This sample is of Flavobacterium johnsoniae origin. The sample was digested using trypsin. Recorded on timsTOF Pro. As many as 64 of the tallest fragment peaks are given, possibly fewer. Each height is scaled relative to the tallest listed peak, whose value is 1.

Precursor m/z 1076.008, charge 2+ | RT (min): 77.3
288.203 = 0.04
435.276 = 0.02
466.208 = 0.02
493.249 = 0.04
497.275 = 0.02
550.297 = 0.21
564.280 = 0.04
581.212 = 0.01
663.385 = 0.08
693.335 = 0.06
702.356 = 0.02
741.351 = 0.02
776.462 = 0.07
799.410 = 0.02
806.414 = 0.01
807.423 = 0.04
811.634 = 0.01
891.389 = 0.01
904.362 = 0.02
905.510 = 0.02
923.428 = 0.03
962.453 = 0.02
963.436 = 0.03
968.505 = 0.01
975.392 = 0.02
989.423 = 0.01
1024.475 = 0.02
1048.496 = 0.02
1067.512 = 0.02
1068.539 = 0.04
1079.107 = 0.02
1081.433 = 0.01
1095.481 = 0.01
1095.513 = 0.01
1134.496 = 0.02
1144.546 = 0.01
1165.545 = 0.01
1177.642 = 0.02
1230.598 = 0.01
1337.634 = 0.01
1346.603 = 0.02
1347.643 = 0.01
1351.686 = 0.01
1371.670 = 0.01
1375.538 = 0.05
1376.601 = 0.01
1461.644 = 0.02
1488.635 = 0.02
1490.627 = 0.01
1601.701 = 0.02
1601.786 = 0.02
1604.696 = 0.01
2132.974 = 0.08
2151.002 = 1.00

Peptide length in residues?
18 amino acid residues.

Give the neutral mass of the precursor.
Multiplying (m/z − 1.00728) by 2 gives a neutral mass of 2150.001 Da.

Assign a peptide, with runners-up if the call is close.
NIHQAEIDSSC(triox)ELIDFLR
ID confidence: probable
Other possibilities: none in contention

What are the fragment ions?
  288.20 y(2)
  435.28 y(3)
  550.30 y(4)
  663.39 y(5)
  776.46 y(6)
  905.51 y(7)
  962.45 y(16)^2
  493.25 b(4)
  564.28 b(5)
  693.34 b(6)
  806.41 b(7)
  1095.51 b(10)
  1375.54 b(12)
  1488.64 b(13)
  1601.70 b(14)
  1067.51 parent-17^2
  2151.00 parent

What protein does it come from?
L-glutamate gamma-semialdehyde dehydrogenase (SAMN05444388_101152, A0A1M5FX64), residues 133 to 150.

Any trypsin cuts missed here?
None.

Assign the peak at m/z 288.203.
m/z 288.203 is labelled y(2), which refers to the last 2 residues (LR), charge 1+.

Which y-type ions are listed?
y2, y3, y4, y5, y6, y7 and y16.